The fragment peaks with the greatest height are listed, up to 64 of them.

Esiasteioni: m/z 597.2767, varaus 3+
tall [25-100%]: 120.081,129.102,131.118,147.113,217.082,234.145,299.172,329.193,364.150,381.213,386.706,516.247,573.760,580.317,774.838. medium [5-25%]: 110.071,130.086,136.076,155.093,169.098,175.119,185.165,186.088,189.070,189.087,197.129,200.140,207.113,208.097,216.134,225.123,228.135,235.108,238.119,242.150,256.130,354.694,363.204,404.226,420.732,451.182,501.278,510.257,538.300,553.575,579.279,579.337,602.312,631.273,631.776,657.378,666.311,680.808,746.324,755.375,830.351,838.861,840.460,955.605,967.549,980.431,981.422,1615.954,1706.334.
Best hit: LQGMVDDGSDDRPAGTR
P(correct): 99%
Chemical formula: C70H116N24O29S; Calculated monoisotopic mass: 1788.8061 Da; Mass error: +1.2 ppm; Intensity explained: 36%; Source protein: PDZ and LIM domain protein 3 (PDLIM3, Q53GG5); Residues: 256-272; Taxon: Homo sapiens; Observed mass: 1788.808 Da; Residues whose order the peaks leave open: G8-D10, A14-T16
Fragment matches: 175.119 -> y1; 225.123 -> b2-NH3; 242.150 -> b2; 299.172 -> b3; 329.193 -> y6++; 386.706 -> y7++; 404.226 -> y4; 501.278 -> y5; 516.247 -> y10++; 573.760 -> y11++; 631.273 -> y12++; 631.776 -> y12++ 13C; 657.378 -> y6; 680.808 -> y13++; 746.324 -> y14++; 755.375 -> y7-NH3; 774.838 -> y15++; 830.351 -> y16-NH3++; 838.861 -> y16++

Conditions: Organism(s): Homo sapiens. Conditions of this sample: clinical group: histologically normal; time: adult; material: urinary bladder; extract: basic reversed-phase peptide fractionation; method: basic reversed-phase fractionation, LTQ Orbitrap Elite; fraction: 05. The experiment used HCD for fragmentation.